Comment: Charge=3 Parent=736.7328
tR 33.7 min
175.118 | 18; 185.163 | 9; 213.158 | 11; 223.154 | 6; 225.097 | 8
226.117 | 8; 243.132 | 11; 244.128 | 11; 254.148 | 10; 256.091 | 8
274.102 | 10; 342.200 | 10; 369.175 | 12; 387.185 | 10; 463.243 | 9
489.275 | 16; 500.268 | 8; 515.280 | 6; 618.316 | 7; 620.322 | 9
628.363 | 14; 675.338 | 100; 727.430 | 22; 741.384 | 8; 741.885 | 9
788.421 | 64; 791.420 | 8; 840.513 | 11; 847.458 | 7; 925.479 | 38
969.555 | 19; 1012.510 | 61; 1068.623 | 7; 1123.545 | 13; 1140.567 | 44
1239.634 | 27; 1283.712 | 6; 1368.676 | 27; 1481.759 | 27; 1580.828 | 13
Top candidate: KDGTLLVLEVQSHIGENTVR (near certain, 99%)
Formula: C95H162N28O32 | Monoisotopic mass: 2207.1910 Da | Backbone bonds with an ion: 14 of 19 | Measured neutral mass: 2207.177 Da | Residues the ladder does not order: K1-D2, G3-L5, N17-V19
Marked peaks:
| m/z | ion |
|---|---|
| 675.338 | y6 |
| 788.421 | y7 |
| 1012.510 | y9 |
| 1140.567 | y10 |
| 925.479 | y8 |
| 1239.634 | y11 |
| 1368.676 | y12 |
| 1481.759 | y13 |
| 727.430 | b7 |
| 969.555 | b9 |
| 175.118 | y1 |
| 489.275 | y4 |
| 628.363 | b6 |
| 1580.828 | y14 |
| 1123.545 | y10-17 |
| 244.128 | b2 |
| 840.513 | b8 |
| 213.158 | LV internal |
| 243.132 | LE internal |
| 342.200 | VLE internal |
| 387.185 | DGTL internal |
| 274.102 | DGT internal |
| 463.243 | y8^2 |
| 185.163 | LV-28 internal |
| 620.322 | y11^2 |
| 741.885 | y13^2+i |
| 741.384 | y13^2 |
| 225.097 | SH internal |
| 226.117 | b2-18 |
| 256.091 | DGT-18 internal |
| 1068.623 | b10 |
| 618.316 | y5 |
| 847.458 | y15^2 |
| 515.280 | b5 |
| 1283.712 | b12 |

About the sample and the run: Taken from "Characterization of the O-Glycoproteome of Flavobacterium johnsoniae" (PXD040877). Sample from Flavobacterium johnsoniae UW101. Conditions of this sample: strain: UW101; material: soluble fraction; extract: SDS-PAGE gel bands, trypsin digest. Proteins were proteolysed with trypsin. Instrument = Orbitrap Fusion Lumos.